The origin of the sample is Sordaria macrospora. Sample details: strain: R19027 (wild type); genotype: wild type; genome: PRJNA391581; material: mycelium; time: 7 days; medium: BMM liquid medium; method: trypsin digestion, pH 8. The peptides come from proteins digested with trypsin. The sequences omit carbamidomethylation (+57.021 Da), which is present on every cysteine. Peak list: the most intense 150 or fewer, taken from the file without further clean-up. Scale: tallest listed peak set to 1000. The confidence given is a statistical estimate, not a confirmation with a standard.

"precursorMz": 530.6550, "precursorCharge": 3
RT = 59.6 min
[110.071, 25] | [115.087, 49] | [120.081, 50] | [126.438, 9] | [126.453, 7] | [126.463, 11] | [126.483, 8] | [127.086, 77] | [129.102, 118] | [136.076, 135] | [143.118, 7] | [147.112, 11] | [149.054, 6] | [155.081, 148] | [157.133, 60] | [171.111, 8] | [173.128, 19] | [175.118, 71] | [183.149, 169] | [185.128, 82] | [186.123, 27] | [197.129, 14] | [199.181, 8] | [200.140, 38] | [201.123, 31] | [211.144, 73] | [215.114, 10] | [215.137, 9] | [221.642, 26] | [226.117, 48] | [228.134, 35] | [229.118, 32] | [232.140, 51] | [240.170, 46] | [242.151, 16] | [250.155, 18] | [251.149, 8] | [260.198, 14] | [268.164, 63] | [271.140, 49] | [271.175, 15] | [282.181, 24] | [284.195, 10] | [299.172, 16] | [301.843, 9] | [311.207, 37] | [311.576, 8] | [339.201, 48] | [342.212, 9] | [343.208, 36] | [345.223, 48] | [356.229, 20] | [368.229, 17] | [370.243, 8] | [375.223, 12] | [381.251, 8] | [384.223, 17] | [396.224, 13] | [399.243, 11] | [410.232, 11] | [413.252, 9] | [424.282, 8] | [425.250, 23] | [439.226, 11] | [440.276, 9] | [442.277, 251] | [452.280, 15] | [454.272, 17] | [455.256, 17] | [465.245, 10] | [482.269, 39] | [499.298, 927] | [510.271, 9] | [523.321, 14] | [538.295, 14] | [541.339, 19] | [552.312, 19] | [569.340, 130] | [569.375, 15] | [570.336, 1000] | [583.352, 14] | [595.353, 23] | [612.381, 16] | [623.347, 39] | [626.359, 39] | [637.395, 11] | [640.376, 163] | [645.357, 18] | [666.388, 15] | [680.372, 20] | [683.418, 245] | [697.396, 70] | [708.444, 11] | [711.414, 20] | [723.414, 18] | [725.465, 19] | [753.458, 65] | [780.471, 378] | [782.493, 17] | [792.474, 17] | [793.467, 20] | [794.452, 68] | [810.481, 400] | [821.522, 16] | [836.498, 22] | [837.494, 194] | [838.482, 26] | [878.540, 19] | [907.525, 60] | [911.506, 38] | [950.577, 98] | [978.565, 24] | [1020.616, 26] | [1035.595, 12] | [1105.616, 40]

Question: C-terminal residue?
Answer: R, arginine.

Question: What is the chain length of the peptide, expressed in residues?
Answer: 17 residues.

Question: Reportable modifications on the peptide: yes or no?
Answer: Negative.

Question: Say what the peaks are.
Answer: {"175.118": "y1", "232.140": "y2", "345.223": "y3", "442.277": "y4", "221.642": "y4++", "499.298": "y5", "250.155": "y5++", "570.336": "y6", "683.418": "y7", "780.471": "y8", "837.494": "y9", "950.577": "y10", "186.123": "b2", "342.212": "b4", "569.340": "b6", "640.376": "b7", "753.458": "b8", "810.481": "b9", "454.272": "b10++", "1020.616": "b11", "215.114": "y2-NH3", "425.250": "y4-NH3", "482.269": "y5-NH3", "666.388": "y7-NH3", "226.117": "b3-NH3", "439.226": "b5-NH3", "552.312": "b6-NH3", "623.347": "b7-NH3", "368.229": "b8-H2O++", "792.474": "b9-H2O", "612.381": "a7", "725.465": "a8", "782.493": "a9", "127.086": "int. GP-CO", "143.118": "int. LG-CO", "155.081": "int. GP", "157.133": "int. IA-CO", "171.111": "int. LG", "183.149": "int. PL-CO", "185.128": "int. IA", "200.140": "int. NI-CO", "211.144": "int. PL", "228.134": "int. NI", "242.151": "int. ALG", "268.164": "int. LGP", "271.140": "int. GVN", "282.181": "int. PLA", "299.172": "int. NIA", "339.201": "int. ALGP", "381.251": "int. LGPL", "384.223": "int. GVNI"}

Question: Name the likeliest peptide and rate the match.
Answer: GKGVNIALGPLAGPLGR (0.98)

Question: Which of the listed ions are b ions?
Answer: b2, b4, b6, b7, b8, b9, b10 and b11.

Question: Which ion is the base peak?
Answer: m/z 570.336 is y6: the last 6 residues (AGPLGR), charge 1+.

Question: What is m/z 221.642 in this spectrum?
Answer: The signal at m/z 221.642 is annotated y4++: the last 4 residues (PLGR), charge 2+.

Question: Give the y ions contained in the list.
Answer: y1, y2, y3, y4, y5, y6, y7, y8, y9 and y10.